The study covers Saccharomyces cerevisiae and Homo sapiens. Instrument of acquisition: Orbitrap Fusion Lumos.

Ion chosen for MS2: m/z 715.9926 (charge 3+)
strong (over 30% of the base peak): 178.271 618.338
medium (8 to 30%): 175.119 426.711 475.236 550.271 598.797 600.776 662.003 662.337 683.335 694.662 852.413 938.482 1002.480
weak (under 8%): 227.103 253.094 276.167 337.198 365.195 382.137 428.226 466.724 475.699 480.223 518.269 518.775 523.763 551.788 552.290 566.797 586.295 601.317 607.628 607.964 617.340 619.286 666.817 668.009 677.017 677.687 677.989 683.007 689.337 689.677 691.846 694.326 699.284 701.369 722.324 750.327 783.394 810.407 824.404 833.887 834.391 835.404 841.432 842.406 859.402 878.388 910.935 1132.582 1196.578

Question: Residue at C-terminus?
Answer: R, arginine.

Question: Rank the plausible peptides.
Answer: GGLHDFRS[Phospho]PPPGM[Oxidation]GLNQNR
P(correct): 99%

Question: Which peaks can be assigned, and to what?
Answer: 175.12 [y1 +R]; 701.37 [y6]; 1002.48 [y9 +PGM[Oxidation]]; 550.27 [y10++ +P]; 1196.58 [y11 +P]; 598.80 [y11++]; 833.89 [y14++ +FRS[Phospho]]; 677.99 [y17+++ +LHD]; 365.20 [b4]; 480.22 [b5 +D]; 783.39 [b7 +FR]; 475.70 [b8++ +S[Phospho]]; 841.43 [y8-CH4SO]; 938.48 [y9-CH4SO]; 518.27 [y10-CH4SO++]; 1132.58 [y11-CH4SO]; 566.80 [y11-CH4SO++]; 842.41 [y15-H3PO4++]; 910.94 [y16-H3PO4++]; 852.41 [b8-H3PO4]; 426.71 [b8-H3PO4++]; 475.24 [b9-H3PO4++]; 523.76 [b10-H3PO4++]; 337.20 [a4]; 683.34 [precursor-H3PO4+++]; 694.66 [precursor-CH4SO+++]; 834.39 [y14++ 13C]